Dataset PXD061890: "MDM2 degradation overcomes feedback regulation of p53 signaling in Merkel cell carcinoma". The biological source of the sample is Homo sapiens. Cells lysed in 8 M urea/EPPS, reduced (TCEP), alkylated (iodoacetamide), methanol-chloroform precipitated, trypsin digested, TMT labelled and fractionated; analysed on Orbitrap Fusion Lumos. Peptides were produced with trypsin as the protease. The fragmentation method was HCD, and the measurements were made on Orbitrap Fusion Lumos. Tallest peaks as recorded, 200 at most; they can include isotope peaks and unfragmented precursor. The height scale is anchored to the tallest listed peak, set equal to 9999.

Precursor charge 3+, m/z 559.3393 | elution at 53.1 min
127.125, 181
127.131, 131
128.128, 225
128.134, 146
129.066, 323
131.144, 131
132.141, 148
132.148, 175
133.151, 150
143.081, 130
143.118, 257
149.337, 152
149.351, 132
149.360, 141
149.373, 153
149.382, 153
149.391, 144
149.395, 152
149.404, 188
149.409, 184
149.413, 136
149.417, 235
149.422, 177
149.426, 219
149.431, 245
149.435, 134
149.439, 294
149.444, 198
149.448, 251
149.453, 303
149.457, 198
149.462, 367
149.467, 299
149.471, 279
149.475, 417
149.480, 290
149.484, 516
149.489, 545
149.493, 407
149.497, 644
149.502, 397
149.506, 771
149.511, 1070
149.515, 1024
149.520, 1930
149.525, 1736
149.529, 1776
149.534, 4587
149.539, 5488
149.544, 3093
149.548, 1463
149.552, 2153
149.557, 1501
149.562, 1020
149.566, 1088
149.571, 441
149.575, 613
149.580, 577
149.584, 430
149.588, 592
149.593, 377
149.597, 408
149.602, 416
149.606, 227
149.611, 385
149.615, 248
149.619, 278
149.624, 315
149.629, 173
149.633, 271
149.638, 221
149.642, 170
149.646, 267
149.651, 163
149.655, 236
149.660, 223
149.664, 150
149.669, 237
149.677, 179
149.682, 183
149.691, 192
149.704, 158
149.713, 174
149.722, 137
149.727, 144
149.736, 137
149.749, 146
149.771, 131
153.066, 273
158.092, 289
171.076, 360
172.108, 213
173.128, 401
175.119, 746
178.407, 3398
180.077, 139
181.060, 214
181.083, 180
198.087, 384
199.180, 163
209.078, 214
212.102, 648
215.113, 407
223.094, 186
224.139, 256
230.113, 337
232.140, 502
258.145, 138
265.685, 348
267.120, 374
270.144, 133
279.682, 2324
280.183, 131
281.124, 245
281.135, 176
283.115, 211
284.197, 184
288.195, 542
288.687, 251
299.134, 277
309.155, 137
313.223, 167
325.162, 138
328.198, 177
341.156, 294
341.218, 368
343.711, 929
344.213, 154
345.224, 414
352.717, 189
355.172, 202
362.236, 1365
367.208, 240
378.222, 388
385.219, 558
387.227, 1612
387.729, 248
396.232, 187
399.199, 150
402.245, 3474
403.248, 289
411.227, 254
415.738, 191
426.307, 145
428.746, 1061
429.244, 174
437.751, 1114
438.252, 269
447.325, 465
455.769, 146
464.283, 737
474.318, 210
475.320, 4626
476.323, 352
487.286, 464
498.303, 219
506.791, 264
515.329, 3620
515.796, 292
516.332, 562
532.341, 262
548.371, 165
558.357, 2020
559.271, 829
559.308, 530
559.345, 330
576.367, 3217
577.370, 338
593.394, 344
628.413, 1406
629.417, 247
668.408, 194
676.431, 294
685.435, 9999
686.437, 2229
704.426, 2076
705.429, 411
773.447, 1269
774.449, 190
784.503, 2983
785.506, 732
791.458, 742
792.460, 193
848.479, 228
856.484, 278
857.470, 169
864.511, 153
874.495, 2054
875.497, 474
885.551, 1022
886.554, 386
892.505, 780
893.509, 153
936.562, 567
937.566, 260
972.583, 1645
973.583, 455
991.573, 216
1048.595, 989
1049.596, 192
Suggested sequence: [TMTpro]-GLTQSTVGIIGLGR
Reliability: near certain
PTMs: a TMTpro tag on the N-terminus
Elemental formula: C67[13C]7H131N19[15N]2O22
Precursor error: +0.5 ppm
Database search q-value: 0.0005
From protein: Glyoxylate reductase/hydroxypyruvate reductase (GRHPR, Q9UBQ7)
Organism: Homo sapiens
Neutral mass: 1674.996 Da
Order not fixed by the main ion series: none
Fragment ions:
127.125  tag reporter
127.131  tag reporter
128.128  tag reporter
128.134  tag reporter
131.144  tag reporter
132.141  tag reporter
132.148  tag reporter
133.151  tag reporter
158.092  y(1)-NH3
175.119  y(1)
212.102  internal-TQ-H2O
215.113  y(2)-NH3
230.113  internal-TQ
232.140  y(2)
258.145  internal-TVG
284.197  internal-GII
328.198  y(3)-NH3
341.218  internal-GIIG
345.224  y(3)
362.236  b(1)
385.219  y(4)-NH3
402.245  y(4)
403.248  y(4) isotope
447.325  a(2)
475.320  b(2)
476.323  b(2) isotope
498.303  y(5)-NH3
515.329  y(5)
516.332  y(5) isotope
548.371  a(3)
576.367  b(3)
577.370  b(3) isotope
628.413  y(6)
629.417  y(6) isotope
668.408  y(7)-NH3
676.431  a(4)
685.435  y(7)
686.437  y(7) isotope
704.426  b(4)
705.429  b(4) isotope
773.447  b(5)-H2O
774.449  b(5)-H2O isotope
784.503  y(8)
785.506  y(8) isotope
791.458  b(5)
792.460  b(5) isotope
864.511  a(6)
874.495  b(6)-H2O
875.497  b(6)-H2O isotope
885.551  y(9)
886.554  y(9) isotope
892.505  b(6)
893.509  b(6) isotope
972.583  y(10)
973.583  y(10) isotope
991.573  b(7)
1048.595  b(8)
1049.596  b(8) isotope